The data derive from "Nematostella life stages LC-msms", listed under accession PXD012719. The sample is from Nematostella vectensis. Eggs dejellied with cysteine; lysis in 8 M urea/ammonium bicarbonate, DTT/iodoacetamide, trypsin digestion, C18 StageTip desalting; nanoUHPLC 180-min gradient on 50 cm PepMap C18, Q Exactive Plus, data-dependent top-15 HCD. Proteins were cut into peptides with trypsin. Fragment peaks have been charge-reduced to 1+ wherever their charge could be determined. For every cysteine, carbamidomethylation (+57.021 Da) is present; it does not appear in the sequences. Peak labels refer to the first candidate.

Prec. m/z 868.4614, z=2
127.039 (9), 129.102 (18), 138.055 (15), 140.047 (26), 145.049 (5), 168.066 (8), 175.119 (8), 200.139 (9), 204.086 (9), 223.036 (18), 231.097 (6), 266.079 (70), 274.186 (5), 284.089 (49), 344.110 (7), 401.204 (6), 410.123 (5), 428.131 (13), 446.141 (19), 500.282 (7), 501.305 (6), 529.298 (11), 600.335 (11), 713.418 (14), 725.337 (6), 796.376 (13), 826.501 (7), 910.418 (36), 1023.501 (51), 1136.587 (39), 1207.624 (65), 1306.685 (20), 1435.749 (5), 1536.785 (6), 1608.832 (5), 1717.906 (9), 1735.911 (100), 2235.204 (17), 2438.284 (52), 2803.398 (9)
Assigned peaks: precursor = 1735.911; y11 = 1207.624; y9 = 1023.501; y10 = 1136.587; y8 = 910.418; y12 = 1306.685; b7 = 713.418; y7 = 796.376; b6 = 600.335; b5 = 529.298; b2 = 200.139; y1 = 175.119; b8 = 826.501; int. ATEV = 401.204; a5 = 501.305; y6 = 725.337; y14 = 1536.785
Candidate: KATEVAILNANYMAAR
Match confidence: 99%
PTMs: none
Formula: C75H126N22O23S
Mass error: -0.3 ppm
Matched intensity: 51%
Source protein: Glycine dehydrogenase C-terminal domain-containing protein (NEMVEDRAFT_v1g203293, A7RWQ5)
Location: 62-77
Stretches of unproven order: K1-A2, T3-E4, N11-A15